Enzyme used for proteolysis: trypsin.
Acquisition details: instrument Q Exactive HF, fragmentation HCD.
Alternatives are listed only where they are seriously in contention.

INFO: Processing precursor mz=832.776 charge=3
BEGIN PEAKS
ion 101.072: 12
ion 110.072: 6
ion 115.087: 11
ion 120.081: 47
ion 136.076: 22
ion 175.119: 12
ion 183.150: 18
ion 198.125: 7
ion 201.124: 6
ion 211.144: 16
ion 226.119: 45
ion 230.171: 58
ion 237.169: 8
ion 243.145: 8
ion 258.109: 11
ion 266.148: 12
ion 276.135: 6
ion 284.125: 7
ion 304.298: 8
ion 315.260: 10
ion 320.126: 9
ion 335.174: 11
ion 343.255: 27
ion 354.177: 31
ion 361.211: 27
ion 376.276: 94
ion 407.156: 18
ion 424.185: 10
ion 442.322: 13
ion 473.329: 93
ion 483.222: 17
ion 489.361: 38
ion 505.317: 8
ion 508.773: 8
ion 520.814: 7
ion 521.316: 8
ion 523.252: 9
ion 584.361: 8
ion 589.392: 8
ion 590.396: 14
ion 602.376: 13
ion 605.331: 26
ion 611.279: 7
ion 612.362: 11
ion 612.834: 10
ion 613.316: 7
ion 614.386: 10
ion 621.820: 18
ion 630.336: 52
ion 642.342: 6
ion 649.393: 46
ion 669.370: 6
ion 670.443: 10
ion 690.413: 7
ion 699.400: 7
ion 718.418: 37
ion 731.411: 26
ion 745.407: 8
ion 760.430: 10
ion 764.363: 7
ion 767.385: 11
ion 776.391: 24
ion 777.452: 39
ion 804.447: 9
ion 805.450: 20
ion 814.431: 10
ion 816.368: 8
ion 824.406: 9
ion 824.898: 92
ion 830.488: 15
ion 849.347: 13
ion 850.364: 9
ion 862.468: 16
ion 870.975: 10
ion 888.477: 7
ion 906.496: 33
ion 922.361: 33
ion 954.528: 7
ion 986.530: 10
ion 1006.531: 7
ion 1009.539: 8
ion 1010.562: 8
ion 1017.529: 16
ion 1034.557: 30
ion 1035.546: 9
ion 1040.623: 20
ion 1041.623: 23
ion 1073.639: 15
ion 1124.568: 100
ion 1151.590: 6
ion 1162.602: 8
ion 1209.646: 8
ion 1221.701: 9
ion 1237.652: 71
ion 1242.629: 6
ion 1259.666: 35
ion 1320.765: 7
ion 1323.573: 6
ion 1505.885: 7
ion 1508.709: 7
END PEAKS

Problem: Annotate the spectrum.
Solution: 376.276 [y1], 489.361 [y2], 649.393 [y3], 777.452 [y4], 906.496 [y5], 1034.557 [y6], 1162.602 [y7], 1259.666 [y8], 630.336 [y8(2+)], 361.211 [b1], 605.331 [b3], 718.418 [b4], 805.450 [b5], 862.468 [b6], 1009.539 [b7], 1124.568 [b8], 1237.652 [b9], 760.430 [y4-17], 888.477 [y5-18], 1017.529 [y6-17], 508.773 [y6-18(2+)], 1242.629 [y8-17], 621.820 [y8-17(2+)], 183.150 [internal-LP-28], 198.125 [internal-PQ-28], 201.124 [internal-IS], 211.144 [internal-LP], 226.119 [internal-PQ], 258.109 [internal-QE], 320.126 [internal-GFD], 354.177 [internal-PQQ], 407.156 [internal-SGFD], 483.222 [internal-PQQE], 611.279 [internal-PQQEQ], 101.072 [imm Q], 120.081 [imm F], 230.171 [tag ion]

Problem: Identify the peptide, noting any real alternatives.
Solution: (tmt)-MPFISGFDLPQQEQC(cam)LK(tmt)
Certainty: high, 99%

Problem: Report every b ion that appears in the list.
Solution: b1, b3, b4, b5, b6, b7, b8 and b9.

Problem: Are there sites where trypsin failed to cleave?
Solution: Count: 0.